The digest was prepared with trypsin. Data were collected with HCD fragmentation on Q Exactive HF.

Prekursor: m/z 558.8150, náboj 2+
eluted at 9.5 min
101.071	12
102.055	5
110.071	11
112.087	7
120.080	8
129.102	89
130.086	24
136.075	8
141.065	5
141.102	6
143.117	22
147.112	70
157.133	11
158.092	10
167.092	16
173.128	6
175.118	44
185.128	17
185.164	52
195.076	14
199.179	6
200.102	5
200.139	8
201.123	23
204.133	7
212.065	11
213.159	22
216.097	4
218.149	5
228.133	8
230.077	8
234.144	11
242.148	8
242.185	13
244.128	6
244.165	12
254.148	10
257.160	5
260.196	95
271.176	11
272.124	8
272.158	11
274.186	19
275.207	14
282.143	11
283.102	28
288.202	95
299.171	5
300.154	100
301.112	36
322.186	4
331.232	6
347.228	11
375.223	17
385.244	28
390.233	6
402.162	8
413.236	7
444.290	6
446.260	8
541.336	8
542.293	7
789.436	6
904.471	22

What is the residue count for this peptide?
10 amino acid residues.

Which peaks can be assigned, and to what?
- 147.112: y1 +K
- 275.207: y2 +K
- 390.233: y3 +D
- 789.436: y7
- 904.471: y8 +D
- 213.159: b2 +LV
- 129.102: y1-H2O
- 130.086: y1-NH3
- 185.164: a2
- 101.071: Q immonium

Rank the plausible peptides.
LVDSQAIDKK
Posterior probability: 0.98
Lower-ranked matches: none in contention

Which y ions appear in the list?
y1, y2, y3, y7 and y8.

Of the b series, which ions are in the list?
b2.